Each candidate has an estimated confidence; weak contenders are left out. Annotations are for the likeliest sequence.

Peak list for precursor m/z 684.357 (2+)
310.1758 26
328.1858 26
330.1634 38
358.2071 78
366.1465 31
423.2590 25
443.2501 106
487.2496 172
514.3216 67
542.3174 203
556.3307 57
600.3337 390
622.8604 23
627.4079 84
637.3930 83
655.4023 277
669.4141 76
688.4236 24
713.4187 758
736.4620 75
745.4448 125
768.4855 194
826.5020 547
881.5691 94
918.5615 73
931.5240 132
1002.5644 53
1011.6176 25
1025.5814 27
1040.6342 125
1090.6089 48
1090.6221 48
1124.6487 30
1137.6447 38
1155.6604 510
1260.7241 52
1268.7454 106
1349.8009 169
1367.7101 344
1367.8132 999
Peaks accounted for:
precursor	1367.7101
y7	931.5240
y6	745.4448
y8	1002.5644
b3	366.1465
y5	688.4236
Top candidate: YAMAWGVVEK(hib)K (prob. 0.25) or YAMAWGVVEKK(hib) (prob. 0.15)

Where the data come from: In terms of species, the sample is from Mus musculus. Sample details: material: kidney. Proteins were proteolysed with trypsin. Spectra were acquired on timsTOF Pro. Fragment peaks have been charge-reduced to 1+ wherever their charge could be determined.